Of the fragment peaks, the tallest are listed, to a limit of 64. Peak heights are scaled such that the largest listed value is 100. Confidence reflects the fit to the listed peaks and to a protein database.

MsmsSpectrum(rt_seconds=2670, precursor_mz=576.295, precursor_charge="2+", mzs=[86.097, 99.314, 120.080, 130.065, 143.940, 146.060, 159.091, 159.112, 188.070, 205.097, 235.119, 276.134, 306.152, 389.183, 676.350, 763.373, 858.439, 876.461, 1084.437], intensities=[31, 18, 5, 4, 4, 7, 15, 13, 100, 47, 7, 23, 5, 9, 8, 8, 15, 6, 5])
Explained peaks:
205.097	y1
276.134	y2
763.373	b8
876.461	b9
858.439	b9-H2O
235.119	int PH
86.097	imm(L/I)
159.091	imm(W)
Top hit: AAEPHAVSLAW
ID confidence: fairly confident
Modifications: none; Calculated mass: 1150.5771 Da; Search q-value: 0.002; Protein match: Small ribosomal subunit protein RACK1 (ASC1, P38011); Taxon: Saccharomyces cerevisiae; Specificity: one end was not made by the enzyme; Residues the ladder does not order: A1-S8

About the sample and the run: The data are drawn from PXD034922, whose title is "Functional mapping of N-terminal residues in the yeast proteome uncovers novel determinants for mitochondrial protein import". Biological source: Saccharomyces cerevisiae. The sample: strain: BY4741; material: cells; genotype: NAT3-protein A tagged; treatment: bait Nat3p (NatB); extract: IgG affinity purification of translating ribosomes (sel-TRAP). Enzyme used for proteolysis: trypsin. MS2 spectra: HCD, acquired on Q Exactive.